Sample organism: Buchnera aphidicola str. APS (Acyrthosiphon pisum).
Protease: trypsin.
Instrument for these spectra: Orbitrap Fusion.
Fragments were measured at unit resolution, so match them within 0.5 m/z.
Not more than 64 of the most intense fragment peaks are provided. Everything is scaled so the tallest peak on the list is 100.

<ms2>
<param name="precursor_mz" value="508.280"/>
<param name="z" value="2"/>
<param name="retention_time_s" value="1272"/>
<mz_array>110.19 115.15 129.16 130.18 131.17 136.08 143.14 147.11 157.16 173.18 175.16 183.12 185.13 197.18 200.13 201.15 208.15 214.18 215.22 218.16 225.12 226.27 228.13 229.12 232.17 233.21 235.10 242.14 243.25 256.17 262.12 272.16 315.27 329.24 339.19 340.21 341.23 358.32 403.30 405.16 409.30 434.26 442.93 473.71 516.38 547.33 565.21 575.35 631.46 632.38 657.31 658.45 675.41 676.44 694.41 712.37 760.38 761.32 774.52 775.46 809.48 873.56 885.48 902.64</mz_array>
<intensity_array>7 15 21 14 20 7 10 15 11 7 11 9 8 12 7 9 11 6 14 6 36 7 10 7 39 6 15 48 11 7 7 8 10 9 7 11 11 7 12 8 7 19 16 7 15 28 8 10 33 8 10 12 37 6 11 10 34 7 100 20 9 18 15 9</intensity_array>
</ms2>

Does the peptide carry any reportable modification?
Negative.

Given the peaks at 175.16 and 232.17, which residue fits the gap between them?
Gap: 57.01 | Match: glycine (G) | Residue mass: 57.02

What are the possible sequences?
IQVQLSDGR (0.99)

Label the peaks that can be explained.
{"157.16": "y1-H2O", "175.16": "y1", "225.12": "b2-NH3", "232.17": "y2", "242.14": "b2", "329.24": "y3-H2O or y6-H2O²⁺", "341.23": "b3", "434.26": "y4", "547.33": "y5", "675.41": "y6", "676.44": "y6 isotope", "774.52": "y7", "775.46": "y7 isotope", "885.48": "y8-NH3", "902.64": "y8"}